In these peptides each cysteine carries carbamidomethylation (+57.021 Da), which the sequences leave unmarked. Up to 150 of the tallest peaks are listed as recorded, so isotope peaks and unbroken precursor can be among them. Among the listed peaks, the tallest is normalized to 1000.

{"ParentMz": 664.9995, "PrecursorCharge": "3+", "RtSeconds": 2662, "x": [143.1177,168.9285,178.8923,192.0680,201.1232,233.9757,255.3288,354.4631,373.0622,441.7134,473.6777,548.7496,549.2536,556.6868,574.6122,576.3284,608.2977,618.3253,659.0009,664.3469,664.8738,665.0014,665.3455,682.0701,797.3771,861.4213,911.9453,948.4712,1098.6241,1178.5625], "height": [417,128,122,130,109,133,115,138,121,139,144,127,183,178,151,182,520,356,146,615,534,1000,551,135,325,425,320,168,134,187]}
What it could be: {"GITKDNSVTESDKSNLER": "90%"}
Molecular formula: C80H137N25O34
Calculated mass: 1991.9760 Da
Backbone bonds with an ion: 6 of 17
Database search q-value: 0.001
Order taken from the database: G1-I2, D5-V8, T9-E10, S11-K13, S14-R18
Peak labels:
618.3253 y5
948.4712 y8
1178.5625 y10
797.3771 y14++
861.4213 y15++
574.6122 y15+++
911.9453 y16++
608.2977 y16+++
143.1177 a2
659.0009 precursor-H2O+++
665.0014 precursor+++
201.1232 int VT

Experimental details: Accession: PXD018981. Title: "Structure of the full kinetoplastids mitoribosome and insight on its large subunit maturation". The study covers Leishmania tarentolae and Trypanosoma cruzi cruzi. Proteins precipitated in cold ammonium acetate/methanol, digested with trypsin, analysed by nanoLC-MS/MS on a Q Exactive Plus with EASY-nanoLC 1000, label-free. Proteins were digested with trypsin.